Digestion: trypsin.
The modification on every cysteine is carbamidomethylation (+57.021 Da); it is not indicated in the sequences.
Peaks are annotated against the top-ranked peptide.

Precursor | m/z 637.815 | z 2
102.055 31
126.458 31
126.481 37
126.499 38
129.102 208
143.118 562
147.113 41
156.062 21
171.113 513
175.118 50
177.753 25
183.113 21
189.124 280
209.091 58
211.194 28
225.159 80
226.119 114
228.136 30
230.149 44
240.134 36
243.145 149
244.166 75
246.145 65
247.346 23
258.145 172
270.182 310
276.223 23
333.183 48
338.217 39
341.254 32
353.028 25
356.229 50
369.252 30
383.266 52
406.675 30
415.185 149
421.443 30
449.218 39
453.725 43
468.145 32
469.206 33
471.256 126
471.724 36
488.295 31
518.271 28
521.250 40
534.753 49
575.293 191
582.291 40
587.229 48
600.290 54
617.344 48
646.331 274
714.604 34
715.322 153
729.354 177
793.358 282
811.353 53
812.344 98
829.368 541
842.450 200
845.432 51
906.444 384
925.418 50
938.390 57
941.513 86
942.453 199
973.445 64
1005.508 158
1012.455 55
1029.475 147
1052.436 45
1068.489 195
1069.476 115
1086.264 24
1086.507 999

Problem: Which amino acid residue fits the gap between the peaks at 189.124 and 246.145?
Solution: Observed 57.021, residue mass 57.021, matched to glycine (G).

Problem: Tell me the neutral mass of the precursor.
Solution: 1273.615 Da = 2 × (m/z − 1.00728).

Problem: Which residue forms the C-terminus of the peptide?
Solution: The residue is glycine (G).

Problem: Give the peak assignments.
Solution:
189.12  y2 +IG
246.15  y3 +G
243.15  b2 +NK
356.23  b3 +L
471.26  b4 +D
715.32  b6 +ED
829.37  b7 +N
415.19  b7²⁺
942.45  b8 +L
1029.48  b9 +S
1086.51  b10 +G
171.11  y2-H2O
228.14  y3-H2O
226.12  b2-NH3
338.22  b3-H2O
582.29  b5-H2O
811.35  b7-H2O
812.34  b7-NH3
406.68  b7-NH3²⁺
925.42  b8-NH3
1012.46  b9-NH3
1068.49  b10-H2O
1069.48  b10-NH3
534.75  b10-H2O²⁺
240.13  int LSG-H2O
258.15  int LSG
102.06  imm. E

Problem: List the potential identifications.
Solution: NKLDEDNLSGIG [secure]

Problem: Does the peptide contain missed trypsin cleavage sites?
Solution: 1; cleavage was missed after K2.

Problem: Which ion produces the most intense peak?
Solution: The ion observed at m/z 1086.507 is b10. It represents the first 10 residues (NKLDEDNLSG), charge 1+.